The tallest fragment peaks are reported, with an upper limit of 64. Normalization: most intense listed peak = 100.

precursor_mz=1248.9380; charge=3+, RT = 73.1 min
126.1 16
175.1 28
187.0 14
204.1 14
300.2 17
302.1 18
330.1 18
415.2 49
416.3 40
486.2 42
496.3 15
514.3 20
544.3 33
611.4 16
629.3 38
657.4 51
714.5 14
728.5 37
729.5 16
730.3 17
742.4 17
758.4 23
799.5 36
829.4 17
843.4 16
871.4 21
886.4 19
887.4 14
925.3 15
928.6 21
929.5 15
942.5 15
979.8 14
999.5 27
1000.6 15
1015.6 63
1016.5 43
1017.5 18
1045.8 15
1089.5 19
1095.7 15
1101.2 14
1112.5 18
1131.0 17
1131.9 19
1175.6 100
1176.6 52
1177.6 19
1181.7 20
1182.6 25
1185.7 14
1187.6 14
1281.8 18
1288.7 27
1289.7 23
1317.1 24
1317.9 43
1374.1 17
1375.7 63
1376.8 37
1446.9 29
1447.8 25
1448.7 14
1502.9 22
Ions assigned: 175.1 y(1); 300.2 b(3); 415.2 b(4); 416.3 y(3); 486.2 a(5); 496.3 b(5)-H2O; 514.3 b(5); 544.3 y(4); 611.4 b(6)-H2O; 629.3 b(6); 657.4 y(5); 728.5 y(6); 729.5 y(6) M+1; 742.4 b(7); 799.5 y(7); 843.4 a(8); 871.4 b(8); 928.6 y(8); 929.5 y(8) M+1; 999.5 b(9) or b(19) 2+; 1015.6 y(9); 1016.5 y(9) M+1; 1112.5 b(10); 1131.0 y(21) 2+; 1175.6 y(10); 1176.6 y(10) M+1; 1181.7 y(22) 2+; 1185.7 b(23) 2+; 1281.8 y(24) 2+; 1288.7 y(11); 1289.7 y(11) M+1; 1317.1 y(25) 2+; 1374.1 y(26) 2+; 1375.7 y(12); 1376.8 y(12) M+1; 1446.9 y(13); 1447.8 y(13) M+1
Potential peptides:
1. LGEDVDLEQIAAETHGYVGSDVASLC[Carbamidomethyl]SEAALQQIR, probability 99%
PTMs: carbamidomethylation on C26; Theoretical neutral mass: 3743.7948 Da; Explained intensity: 70%; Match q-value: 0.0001; Protein: vesicle-fusing ATPase (A0A913WZ50); Position in protein: 385-419; Species: Exaiptasia diaphana; Residues the ladder does not order: L1-E3, A12-E13, H15-V22, Q33-I34

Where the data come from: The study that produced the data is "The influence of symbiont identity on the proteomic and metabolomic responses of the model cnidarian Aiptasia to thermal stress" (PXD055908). The origin of the sample is Exaiptasia diaphana. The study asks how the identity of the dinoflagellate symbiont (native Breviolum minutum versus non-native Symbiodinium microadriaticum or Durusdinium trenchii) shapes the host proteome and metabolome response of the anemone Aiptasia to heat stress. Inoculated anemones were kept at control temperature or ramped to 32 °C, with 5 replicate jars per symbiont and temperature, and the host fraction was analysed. Digest: trypsin. Fragmentation: HCD; instrument: Orbitrap Fusion Lumos. Fragment masses are of low resolution, good to about 0.5 m/z.